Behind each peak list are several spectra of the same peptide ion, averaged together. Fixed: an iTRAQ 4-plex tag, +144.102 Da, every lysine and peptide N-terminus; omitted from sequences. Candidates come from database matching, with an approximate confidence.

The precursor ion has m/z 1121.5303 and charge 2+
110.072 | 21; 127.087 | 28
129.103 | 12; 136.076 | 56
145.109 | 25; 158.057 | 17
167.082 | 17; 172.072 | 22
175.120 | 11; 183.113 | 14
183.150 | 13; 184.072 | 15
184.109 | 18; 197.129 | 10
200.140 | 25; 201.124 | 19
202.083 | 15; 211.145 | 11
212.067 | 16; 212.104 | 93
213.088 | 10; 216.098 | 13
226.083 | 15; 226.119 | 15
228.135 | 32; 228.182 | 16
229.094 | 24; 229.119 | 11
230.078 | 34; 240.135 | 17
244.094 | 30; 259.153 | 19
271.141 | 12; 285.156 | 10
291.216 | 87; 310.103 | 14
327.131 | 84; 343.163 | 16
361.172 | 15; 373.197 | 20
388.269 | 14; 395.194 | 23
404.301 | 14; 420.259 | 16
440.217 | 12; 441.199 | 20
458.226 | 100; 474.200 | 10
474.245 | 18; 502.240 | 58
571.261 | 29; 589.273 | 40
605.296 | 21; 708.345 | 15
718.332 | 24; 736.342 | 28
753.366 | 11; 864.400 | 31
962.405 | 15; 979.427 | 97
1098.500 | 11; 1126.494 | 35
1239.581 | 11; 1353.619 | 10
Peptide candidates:
1) NNESFQDFINIGNFPNDL [99%]
Modifications: only the fixed ones; Backbone bonds with an ion: 13 of 17
Annotation: 145.109 = intact tag; 229.119 = y2-18; 259.153 = b1; 285.156 = int(NIG); 327.131 = int(PND); 343.163 = y3-18; 361.172 = y3; 373.197 = b2; 440.217 = y4-18; 441.199 = y4-17; 458.226 = y4; 474.200 = int(FPND); 474.245 = a3; 502.240 = b3; 571.261 = b4-18; 589.273 = b4; 605.296 = y5; 708.345 = a5; 718.332 = b5-18; 736.342 = b5; 864.400 = b6; 962.405 = b7-17; 979.427 = b7; 1098.500 = a8; 1126.494 = b8; 1239.581 = b9; 1353.619 = b10

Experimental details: The sample comes from Plasmodium falciparum. The fragmentation method was HCD.